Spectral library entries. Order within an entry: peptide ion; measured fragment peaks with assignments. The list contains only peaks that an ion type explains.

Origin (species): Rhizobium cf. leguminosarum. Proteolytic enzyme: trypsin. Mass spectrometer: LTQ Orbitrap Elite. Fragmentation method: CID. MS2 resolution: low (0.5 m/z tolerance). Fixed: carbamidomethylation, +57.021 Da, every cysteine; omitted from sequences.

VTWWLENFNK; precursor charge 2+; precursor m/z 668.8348
peak 261.01 / 7 "y2"
peak 369.01 / 17 "b3-H2O"
peak 387.01 / 8 "b3"
peak 408.09 / 10 "y3"
peak 505.10 / 7 "y4-NH3"
peak 522.10 / 28 "y4"
peak 523.07 / 7 "y4 M+1"
peak 555.15 / 4 "b4-H2O"
peak 569.06 / 100 "y8 2+"
peak 573.06 / 18 "b4"
peak 574.15 / 5 "b4 M+1"
peak 619.18 / 8 "y9 2+"
peak 634.12 / 11 "y5-NH3"
peak 651.19 / 74 "y5"
peak 652.05 / 23 "y5 M+1"
peak 659.69 / 52 "p-H2O 2+"
peak 686.19 / 15 "b5"
peak 687.12 / 6 "b5 M+1"
peak 746.33 / 11 "y6-H2O"
peak 747.21 / 19 "y6-NH3"
peak 748.13 / 4 "y6-NH3 M+1"
peak 764.27 / 45 "y6"
peak 765.27 / 18 "y6 M+1"
peak 797.29 / 12 "b6-H2O"
peak 798.19 / 5 "b6-H2O M+1"
peak 815.23 / 22 "b6"
peak 816.35 / 7 "b6 M+1"
peak 929.35 / 5 "b7"
peak 933.29 / 10 "y7-NH3"
peak 934.37 / 5 "y7-NH3 M+1"
peak 950.36 / 48 "y7"
peak 951.37 / 23 "y7 M+1"
peak 1059.39 / 6 "b8-NH3"
peak 1076.39 / 7 "b8"
peak 1077.39 / 5 "b8 M+1"
peak 1136.46 / 30 "y8"
peak 1137.39 / 16 "y8 M+1"
peak 1173.42 / 5 "b9-NH3"
peak 1190.47 / 16 "b9"
Confidence: 0.99

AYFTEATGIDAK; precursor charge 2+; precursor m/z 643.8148
peak 234.85 / 11 "b2"
peak 332.93 / 35 "y3"
peak 381.93 / 15 "b3"
peak 446.07 / 7 "y4"
peak 465.09 / 9 "b4-H2O"
peak 482.99 / 13 "b4"
peak 503.15 / 38 "y5"
peak 504.04 / 8 "y5 M+1"
peak 526.61 / 37 "y10 2+"
peak 584.16 / 28 "a5"
peak 586.20 / 7 "y6-H2O"
peak 594.02 / 17 "b5-H2O"
peak 595.04 / 6 "b5-H2O M+1"
peak 604.18 / 42 "y6"
peak 605.10 / 6 "y6 M+1"
peak 608.16 / 17 "y11 2+"
peak 612.11 / 21 "b5"
peak 634.73 / 100 "p-H2O 2+"
peak 665.12 / 8 "b6-H2O"
peak 675.19 / 54 "y7"
peak 676.18 / 12 "y7 M+1"
peak 683.20 / 18 "b6"
peak 766.19 / 15 "b7-H2O"
peak 767.18 / 8 "b7-H2O M+1"
peak 784.16 / 16 "b7"
peak 804.27 / 31 "y8"
peak 805.36 / 11 "y8 M+1"
peak 841.27 / 6 "b8"
peak 905.29 / 49 "y9"
peak 906.28 / 13 "y9 M+1"
peak 926.35 / 6 "a9"
peak 936.30 / 12 "b9-H2O"
peak 954.31 / 33 "b9"
peak 955.37 / 13 "b9 M+1"
peak 1035.38 / 11 "y10-NH3"
peak 1052.39 / 47 "y10"
peak 1053.35 / 21 "y10 M+1"
peak 1069.29 / 6 "b10"
Confidence: 0.99